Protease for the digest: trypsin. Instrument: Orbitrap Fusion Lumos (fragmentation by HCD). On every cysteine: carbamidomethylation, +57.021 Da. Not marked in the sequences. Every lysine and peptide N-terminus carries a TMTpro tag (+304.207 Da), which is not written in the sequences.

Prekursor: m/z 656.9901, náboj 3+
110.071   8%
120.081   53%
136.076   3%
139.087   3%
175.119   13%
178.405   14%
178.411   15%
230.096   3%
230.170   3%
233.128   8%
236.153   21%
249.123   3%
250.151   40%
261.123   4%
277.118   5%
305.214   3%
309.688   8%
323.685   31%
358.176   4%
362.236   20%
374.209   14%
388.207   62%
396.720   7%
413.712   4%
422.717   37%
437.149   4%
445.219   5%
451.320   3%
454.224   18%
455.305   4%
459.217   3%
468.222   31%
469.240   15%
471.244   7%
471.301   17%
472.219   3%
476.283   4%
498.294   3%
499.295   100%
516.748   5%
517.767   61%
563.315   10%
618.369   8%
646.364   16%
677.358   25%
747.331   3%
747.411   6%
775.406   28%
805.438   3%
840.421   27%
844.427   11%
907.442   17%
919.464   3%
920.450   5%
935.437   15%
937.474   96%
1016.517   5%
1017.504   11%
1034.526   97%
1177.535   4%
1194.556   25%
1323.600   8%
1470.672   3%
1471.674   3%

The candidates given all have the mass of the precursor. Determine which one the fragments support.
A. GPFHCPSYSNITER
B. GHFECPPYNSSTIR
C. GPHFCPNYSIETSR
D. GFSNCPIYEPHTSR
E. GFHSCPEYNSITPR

Choose B, GHFECPPYNSSTIR. Ion matches (b and y): 2 for A, 22 for B, 2 for C, 3 for D and 5 for E.

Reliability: 99%
Explained peaks: y1+ (175.119); y4+ (476.283); y5+ (563.315); y6+ (677.358); y7+ (840.421); y8+ (937.474); y8++ (469.240); y9+ (1034.526); y9++ (517.767); y10+ (1194.556); y11+ (1323.600); y12+ (1470.672); b1+ (362.236); b2+ (499.295); b2++ (250.151); b3+ (646.364); b3++ (323.685); b4+ (775.406); b4++ (388.207); b5+ (935.437); b5++ (468.222); b6++ (516.748); y8-H2O+ (919.464); y8-NH3+ (920.450); y9-H2O+ (1016.517); y9-NH3+ (1017.504); y10-NH3+ (1177.535); b5-H2O++ (459.217); a2+ (471.301); a3+ (618.369); a4+ (747.411); a5+ (907.442); PY-CO internal (233.128); FE-CO internal (249.123); PY internal (261.123); FE internal (277.118); PPY internal (358.176); FEC internal (437.149); PPYN internal (472.219); Imm-H (110.071); Imm-F (120.081); Imm-Y (136.076); tag ion (305.214); y12+ 13C (1471.674)